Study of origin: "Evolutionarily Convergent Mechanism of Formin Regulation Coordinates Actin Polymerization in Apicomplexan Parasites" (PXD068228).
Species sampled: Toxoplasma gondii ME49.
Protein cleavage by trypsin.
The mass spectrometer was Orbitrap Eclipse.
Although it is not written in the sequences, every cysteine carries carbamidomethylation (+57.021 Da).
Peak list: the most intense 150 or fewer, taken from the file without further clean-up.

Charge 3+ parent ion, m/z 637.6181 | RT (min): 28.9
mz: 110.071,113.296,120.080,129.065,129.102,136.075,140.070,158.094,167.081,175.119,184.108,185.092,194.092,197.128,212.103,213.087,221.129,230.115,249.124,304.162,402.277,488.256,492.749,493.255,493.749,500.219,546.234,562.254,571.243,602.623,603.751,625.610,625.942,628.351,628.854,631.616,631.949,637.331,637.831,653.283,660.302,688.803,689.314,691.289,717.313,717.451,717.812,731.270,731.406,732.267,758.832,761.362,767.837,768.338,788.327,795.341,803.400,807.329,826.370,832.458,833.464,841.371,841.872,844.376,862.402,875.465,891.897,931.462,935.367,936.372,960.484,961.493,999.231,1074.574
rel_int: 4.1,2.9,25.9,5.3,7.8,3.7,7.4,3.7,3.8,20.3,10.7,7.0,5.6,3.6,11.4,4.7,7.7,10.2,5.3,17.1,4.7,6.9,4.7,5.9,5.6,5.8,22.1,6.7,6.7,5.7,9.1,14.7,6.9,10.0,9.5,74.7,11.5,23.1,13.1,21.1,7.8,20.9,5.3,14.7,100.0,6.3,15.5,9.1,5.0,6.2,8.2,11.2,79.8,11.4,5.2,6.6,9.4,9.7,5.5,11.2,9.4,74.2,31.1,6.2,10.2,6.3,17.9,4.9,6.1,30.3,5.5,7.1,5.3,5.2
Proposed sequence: QTFTGAVDREDEEEER
Probability: 99%
Calculated monoisotopic mass: 1909.8290 Da; Mass error: +1.8 ppm; Bonds covered: 13 of 15; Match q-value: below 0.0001; From protein: Tyrosine kinase-like (TKL) protein (TGME49_234970, S8GEB4); Protein positions: 1966-1981; Order not fixed by the main ion series: E10-D11
Fragment annotation:
717.313	y12^2
767.837	y13^2
631.616	parent-H2O^3
841.371	y14^2
841.872	y14^2 isotope
120.080	immonium F
546.234	y8^2
653.283	y10^2
688.803	y11^2
175.119	y1
891.897	y15^2
304.162	y2
717.812	y12^2 isotope
691.289	y5
631.949	parent-H2O^3 isotope
212.103	b2-H2O
768.338	y13^2 isotope
230.115	b2
603.751	y9^2
758.832	y13-H2O^2
221.129	internal-TF-CO
562.254	y4
795.341	b14-H2O^2
935.367	y7
249.124	internal-TF
129.065	internal-GA
213.087	b2-NH3
158.094	y1-NH3